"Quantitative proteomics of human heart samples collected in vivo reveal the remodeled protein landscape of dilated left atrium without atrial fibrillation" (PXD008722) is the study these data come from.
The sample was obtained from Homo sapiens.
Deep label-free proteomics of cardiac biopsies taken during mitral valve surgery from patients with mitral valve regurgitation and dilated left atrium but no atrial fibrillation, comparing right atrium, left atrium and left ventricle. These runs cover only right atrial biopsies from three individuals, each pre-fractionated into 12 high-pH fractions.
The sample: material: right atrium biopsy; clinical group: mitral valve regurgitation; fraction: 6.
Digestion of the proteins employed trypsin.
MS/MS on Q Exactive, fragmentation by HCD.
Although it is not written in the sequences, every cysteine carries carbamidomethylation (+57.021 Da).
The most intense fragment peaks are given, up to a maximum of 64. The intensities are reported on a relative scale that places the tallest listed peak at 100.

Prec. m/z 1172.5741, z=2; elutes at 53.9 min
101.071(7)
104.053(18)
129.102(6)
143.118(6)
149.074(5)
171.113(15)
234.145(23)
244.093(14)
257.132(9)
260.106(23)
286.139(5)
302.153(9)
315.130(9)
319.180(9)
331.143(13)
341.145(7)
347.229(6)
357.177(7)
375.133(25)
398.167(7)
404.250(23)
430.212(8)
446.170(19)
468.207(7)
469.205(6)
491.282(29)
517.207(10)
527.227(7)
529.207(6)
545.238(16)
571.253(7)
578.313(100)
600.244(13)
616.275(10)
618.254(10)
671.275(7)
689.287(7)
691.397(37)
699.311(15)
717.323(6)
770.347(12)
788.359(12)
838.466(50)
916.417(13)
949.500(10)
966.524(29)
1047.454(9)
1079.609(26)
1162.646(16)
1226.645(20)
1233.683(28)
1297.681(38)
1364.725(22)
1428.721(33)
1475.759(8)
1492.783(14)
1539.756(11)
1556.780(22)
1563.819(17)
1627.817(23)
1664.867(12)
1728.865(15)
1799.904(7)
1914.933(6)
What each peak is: y2 = 234.145, y3 = 347.229, y4 = 404.250, y5 = 491.282, y6 = 578.313, y7 = 691.397, y8 = 838.466, y9 = 966.524, y10 = 1079.609, y11 = 1226.645, y12 = 1297.681, y13 = 1428.721, y14 = 1556.780, y15 = 1627.817, y16 = 1728.865, y17 = 1799.904, y18 = 1914.933, b2 = 171.113, b3 = 302.153, b4 = 430.212, b5 = 545.238, b6 = 616.275, b7 = 717.323, b8 = 788.359, b9 = 916.417, b10 = 1047.454, y1-H2O = 129.102, y9-NH3 = 949.500, y11-CH4SO = 1162.646, y12-CH4SO = 1233.683, y13-CH4SO = 1364.725, y14-CH4SO = 1492.783, y14-NH3 = 1539.756, y15-CH4SO = 1563.819, y16-CH4SO = 1664.867, b5-H2O = 527.227, b7-H2O = 699.311, b8-H2O = 770.347, a2 = 143.118, internal QD = 244.093, internal MQ = 260.106, internal QDA = 315.130, internal AMQ = 331.143, internal MQD = 375.133, internal AMQD = 446.170, Q immonium = 101.071, M immonium = 104.053
Shortlist:
1. VAMQDATAQMAM[+15.9949]LQFISSGLSK	99%
Molecular formula: C99H166N26O33S3
Mass error: +2.7 ppm
Share of listed intensity explained: 87%
Bonds covered: 19 of 21
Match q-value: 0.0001
Taxon: Homo sapiens
Observed mass: 2343.134 Da